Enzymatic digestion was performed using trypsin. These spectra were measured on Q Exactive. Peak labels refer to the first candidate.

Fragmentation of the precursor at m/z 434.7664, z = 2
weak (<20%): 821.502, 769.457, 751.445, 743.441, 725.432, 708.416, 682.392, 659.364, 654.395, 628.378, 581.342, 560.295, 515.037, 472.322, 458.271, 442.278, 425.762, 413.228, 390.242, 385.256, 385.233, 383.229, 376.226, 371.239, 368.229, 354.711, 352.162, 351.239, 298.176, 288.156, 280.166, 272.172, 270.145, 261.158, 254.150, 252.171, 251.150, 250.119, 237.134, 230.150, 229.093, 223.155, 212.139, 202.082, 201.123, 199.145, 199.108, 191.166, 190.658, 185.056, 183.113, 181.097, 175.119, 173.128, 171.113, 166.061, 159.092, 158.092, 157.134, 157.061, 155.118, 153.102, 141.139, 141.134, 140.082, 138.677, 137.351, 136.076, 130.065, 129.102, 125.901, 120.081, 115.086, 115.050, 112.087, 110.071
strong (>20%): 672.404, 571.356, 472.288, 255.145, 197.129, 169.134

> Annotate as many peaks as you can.
175.119 = y1, 272.172 = y2, 371.239 = y3, 458.271 = y4, 571.356 = y5, 672.404 = y6, 197.129 = b2, 298.176 = b3, 158.092 = y1-NH3, 255.145 = y2-NH3, 654.395 = y6-H2O, 280.166 = b3-H2O, 169.134 = a2, 425.762 = p-H2O^2, 173.128 = int. VT-CO, 183.113 = int. VT-H2O, 201.123 = int. VT, 112.087 = imm. R-NH3

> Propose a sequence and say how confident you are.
{"PVTISVPR": 0.90, "VPTISVPR": 0.10}
The order of two neighbouring residues is in doubt.

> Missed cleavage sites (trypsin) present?
Zero.

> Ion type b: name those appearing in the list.
b2 and b3.

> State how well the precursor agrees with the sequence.
A theoretical m/z of 434.7662 puts the error at +0.5 ppm.